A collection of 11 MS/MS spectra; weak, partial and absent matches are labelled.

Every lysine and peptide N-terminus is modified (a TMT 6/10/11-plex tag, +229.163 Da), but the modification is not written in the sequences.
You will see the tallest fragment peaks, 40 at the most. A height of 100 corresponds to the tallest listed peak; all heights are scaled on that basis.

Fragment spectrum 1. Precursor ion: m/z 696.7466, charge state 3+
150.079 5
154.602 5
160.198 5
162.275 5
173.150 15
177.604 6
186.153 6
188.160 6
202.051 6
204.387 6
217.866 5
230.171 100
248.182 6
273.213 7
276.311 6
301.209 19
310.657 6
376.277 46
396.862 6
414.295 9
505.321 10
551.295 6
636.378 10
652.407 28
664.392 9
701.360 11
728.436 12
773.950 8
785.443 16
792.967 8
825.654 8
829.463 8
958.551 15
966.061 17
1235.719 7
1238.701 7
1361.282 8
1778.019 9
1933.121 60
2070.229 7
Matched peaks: 230.171 [tag ion], 376.277 [y1], 652.407 [y7^2], 301.209 [b1], 785.443 [b5], 728.436 [b9^2], 636.378 [b7^2], 505.321 [y2], 414.295 [b2], 829.463 [y10-17^2], 773.950 [y9^2], 273.213 [a1]
Leading candidate: ALQQDKEALQEK - 95%
Modified residues: only the fixed ones
Precursor error: -0.7 ppm
Backbone bonds with an ion: 8 of 11
Order not fixed by the main ion series: Q4-D5, K6-E7, A8-L9

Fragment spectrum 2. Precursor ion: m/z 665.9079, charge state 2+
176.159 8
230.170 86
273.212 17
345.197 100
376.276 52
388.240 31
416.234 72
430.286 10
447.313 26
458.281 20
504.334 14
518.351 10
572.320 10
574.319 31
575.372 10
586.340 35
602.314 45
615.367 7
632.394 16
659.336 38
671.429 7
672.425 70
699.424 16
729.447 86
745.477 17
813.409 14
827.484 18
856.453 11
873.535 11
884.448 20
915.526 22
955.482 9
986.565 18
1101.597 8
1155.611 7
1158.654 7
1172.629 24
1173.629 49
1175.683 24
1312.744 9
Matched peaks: 345.197 [b1], 230.170 [tag ion], 376.276 [y1], 586.340 [b3], 458.281 [b2], 827.484 [b5], 745.477 [y4], 699.424 [b4], 632.394 [y3], 504.334 [y2], 873.535 [y5], 430.286 [a2], 615.367 [y3-17], 671.429 [a4]
Leading candidate: DIQLQQK - 95%
Modified residues: only the fixed ones
Precursor error: -0.7 ppm
Backbone bonds with an ion: 6 of 6
Order not fixed by the main ion series: none

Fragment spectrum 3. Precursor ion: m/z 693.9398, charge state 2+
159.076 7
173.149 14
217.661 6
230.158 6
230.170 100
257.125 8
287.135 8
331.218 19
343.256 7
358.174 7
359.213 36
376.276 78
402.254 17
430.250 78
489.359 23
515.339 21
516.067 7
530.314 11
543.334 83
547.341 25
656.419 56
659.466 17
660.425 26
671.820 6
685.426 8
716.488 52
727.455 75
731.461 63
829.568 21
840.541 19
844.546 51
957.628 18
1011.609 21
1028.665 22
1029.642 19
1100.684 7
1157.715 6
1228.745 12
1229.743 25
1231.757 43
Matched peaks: 230.170 [tag ion], 543.334 [b3], 376.276 [y1], 430.250 [b2], 731.461 [y4], 656.419 [b4], 844.546 [y5], 359.213 [b1], 1028.665 [y7], 515.339 [a3], 1011.609 [b7], 331.218 [a1], 957.628 [y6], 402.254 [a2], 685.426 [precursor-17^2], 257.125 [int(QQ)]
Leading candidate: EAILQQVK - 20%; alternatively EIALQQVK - 10%
The order of two neighbouring residues is in doubt.

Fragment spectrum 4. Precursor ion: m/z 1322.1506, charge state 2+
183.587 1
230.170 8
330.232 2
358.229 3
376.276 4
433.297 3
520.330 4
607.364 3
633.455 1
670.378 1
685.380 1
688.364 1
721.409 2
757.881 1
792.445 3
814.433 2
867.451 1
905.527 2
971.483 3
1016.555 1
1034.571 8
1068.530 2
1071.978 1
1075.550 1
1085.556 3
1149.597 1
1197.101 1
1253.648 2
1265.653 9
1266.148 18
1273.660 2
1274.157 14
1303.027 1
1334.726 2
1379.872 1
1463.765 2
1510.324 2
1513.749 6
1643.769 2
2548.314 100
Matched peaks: nothing assigned
Leading candidate: not identified

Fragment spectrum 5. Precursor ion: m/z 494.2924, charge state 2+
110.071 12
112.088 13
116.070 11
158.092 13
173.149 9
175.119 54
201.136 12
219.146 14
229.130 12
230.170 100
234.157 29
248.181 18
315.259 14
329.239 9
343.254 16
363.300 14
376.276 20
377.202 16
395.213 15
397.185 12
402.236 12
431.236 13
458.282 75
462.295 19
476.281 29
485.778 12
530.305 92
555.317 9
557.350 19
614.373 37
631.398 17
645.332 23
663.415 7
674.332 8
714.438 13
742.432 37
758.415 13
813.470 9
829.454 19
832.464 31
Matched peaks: 230.170 [tag ion], 530.305 [y5], 458.282 [b2], 175.119 [y1], 742.432 [b5], 614.373 [b4], 645.332 [y6], 557.350 [b3], 343.254 [b1], 315.259 [a1], 431.236 [y4], 158.092 [y1-17], 112.088 [imm R-17], 714.438 [a5], 229.130 [y2-17], 485.778 [precursor-17^2], 813.470 [b6]
Leading candidate: LDVGQAR - 95%
Modified residues: only the fixed ones
Precursor error: -0.9 ppm
Backbone bonds with an ion: 6 of 6
Order not fixed by the main ion series: none

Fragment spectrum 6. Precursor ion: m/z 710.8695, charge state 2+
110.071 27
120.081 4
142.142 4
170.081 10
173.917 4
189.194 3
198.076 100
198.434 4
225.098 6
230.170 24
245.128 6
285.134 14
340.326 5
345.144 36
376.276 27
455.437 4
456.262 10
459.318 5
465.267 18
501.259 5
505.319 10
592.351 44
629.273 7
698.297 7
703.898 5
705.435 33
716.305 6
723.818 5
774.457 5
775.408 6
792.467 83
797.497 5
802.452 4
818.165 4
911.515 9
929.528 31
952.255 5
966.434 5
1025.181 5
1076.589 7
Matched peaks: nothing assigned
Leading candidate: no confident match

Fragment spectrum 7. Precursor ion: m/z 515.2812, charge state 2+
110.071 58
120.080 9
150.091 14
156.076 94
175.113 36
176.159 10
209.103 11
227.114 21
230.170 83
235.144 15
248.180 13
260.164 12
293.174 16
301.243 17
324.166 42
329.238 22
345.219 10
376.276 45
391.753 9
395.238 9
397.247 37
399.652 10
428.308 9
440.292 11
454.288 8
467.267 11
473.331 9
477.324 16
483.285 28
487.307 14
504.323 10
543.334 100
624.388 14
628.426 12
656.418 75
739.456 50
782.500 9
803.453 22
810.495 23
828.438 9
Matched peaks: nothing assigned
Leading candidate: unassigned

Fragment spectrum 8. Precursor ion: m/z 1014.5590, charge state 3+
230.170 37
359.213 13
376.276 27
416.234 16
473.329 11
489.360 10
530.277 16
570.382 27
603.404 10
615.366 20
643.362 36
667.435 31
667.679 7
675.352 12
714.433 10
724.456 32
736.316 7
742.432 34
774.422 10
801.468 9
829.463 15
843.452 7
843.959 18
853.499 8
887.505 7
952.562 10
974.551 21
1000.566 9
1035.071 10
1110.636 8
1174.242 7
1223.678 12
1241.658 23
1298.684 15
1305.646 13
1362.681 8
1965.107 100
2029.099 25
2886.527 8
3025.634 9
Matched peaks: 230.170 [tag ion], 376.276 [y1], 974.551 [y6], 829.463 [y5-17], 359.213 [b1], 675.352 [b4], 603.404 [y3], 774.422 [b5], 714.433 [y4-18], 489.360 [y2], 843.452 [b14^2], 887.505 [b6]
Leading candidate: ETSQVILRPGSSSNPTAIQNENLK - 90%
Modified residues: only the fixed ones
Precursor error: -0.2 ppm
Backbone bonds with an ion: 9 of 23
Order not fixed by the main ion series: T2-Q4, L7-N14, P15-I18, Q19-E21

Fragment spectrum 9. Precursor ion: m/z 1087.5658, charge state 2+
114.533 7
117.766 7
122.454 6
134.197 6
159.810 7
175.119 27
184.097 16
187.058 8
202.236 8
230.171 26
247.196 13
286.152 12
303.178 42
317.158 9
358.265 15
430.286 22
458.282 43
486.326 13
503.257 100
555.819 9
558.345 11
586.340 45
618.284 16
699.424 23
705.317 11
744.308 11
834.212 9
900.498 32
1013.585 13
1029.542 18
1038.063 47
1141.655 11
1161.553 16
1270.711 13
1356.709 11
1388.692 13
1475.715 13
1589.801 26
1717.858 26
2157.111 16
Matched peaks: nothing assigned
Leading candidate: none found

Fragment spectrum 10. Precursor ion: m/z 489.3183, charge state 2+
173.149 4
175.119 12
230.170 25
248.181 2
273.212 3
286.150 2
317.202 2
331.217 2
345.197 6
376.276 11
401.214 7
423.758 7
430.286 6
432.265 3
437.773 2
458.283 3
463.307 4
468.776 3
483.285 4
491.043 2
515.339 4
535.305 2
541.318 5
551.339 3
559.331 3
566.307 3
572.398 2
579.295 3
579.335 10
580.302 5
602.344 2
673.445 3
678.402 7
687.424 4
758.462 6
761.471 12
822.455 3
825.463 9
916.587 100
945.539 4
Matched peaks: nothing assigned
Leading candidate: unidentified

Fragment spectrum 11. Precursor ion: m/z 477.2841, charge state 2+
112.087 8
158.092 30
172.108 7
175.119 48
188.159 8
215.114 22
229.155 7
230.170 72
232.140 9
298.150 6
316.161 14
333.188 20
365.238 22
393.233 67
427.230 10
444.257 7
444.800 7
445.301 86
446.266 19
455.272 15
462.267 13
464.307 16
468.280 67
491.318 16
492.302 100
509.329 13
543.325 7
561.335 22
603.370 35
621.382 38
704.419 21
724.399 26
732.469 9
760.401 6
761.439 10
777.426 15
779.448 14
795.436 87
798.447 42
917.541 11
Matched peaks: nothing assigned
Leading candidate: none found

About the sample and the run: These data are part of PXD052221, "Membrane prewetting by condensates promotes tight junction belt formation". The sample was prepared from Canis lupus familiaris. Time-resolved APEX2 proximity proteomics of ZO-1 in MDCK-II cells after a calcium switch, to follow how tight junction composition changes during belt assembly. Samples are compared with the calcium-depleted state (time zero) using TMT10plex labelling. Cleavage enzyme: trypsin. Analysis was carried out on Orbitrap Fusion Lumos.